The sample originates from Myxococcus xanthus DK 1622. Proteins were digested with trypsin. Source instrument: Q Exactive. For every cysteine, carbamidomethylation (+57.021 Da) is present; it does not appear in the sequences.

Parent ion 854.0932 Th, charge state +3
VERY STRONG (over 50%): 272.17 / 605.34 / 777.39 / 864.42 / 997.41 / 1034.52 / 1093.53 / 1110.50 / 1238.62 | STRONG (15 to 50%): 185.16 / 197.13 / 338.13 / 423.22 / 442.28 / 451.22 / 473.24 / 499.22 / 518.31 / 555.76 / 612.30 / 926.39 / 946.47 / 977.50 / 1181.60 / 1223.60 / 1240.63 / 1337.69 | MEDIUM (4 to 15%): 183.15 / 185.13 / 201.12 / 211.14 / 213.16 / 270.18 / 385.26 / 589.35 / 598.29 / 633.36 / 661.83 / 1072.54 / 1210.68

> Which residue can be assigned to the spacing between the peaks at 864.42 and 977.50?
The residue mass of leucine or isoleucine (L/I) is 113.08, which matches the gap of 113.08.

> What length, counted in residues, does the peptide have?
Number of residues: 27.

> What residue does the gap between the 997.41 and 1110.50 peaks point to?
The residue mass of leucine or isoleucine (L/I) is 113.08, which matches the gap of 113.09.

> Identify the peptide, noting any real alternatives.
  PTGPGGADSGEALLVGFGLSGDYGPLR (prob. 99%)

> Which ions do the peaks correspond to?
1110.50 b13
1238.62 y12
864.42 y8
777.39 y7
1034.52 y10
997.41 b12
605.34 y5
1223.60 b14
977.50 y9
1337.69 y13
926.39 b11
185.16 internal-LV-28
1181.60 y11
442.28 y4
211.14 internal-PL
385.26 y3
213.16 internal-LV
270.18 internal-LVG
183.15 internal-PL-28
185.13 internal-AL
201.12 internal-LS

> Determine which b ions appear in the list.
b11, b12, b13 and b14.

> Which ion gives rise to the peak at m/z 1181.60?
Peak at m/z 1181.60, assigned y11: the last 11 residues (FGLSGDYGPLR), charge 1+.